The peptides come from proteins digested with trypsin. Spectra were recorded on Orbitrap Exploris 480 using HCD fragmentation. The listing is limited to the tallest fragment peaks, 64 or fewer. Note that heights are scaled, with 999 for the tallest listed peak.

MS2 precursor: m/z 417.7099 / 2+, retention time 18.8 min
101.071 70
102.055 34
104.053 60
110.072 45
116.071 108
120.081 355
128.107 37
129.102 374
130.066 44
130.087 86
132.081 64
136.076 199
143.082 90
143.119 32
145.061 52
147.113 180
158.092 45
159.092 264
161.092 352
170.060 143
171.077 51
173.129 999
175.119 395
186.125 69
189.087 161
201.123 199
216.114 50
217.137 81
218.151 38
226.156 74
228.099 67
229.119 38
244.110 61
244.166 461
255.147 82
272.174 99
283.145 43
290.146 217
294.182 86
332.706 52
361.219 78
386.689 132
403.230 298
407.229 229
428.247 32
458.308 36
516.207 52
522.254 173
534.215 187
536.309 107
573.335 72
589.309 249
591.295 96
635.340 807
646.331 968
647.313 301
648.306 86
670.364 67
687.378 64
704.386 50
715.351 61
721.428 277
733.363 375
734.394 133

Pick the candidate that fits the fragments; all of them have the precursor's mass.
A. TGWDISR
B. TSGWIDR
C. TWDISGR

Option B: TSGWIDR.

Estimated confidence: 99%
Peak labels:
158.092 y1-17
159.092 imm(W)
161.092 a2
171.077 b2-18
175.119 y1
189.087 b2
228.099 b3-18
290.146 y2
403.230 y3
589.309 y4
646.331 y5
715.351 y6-18
733.363 y6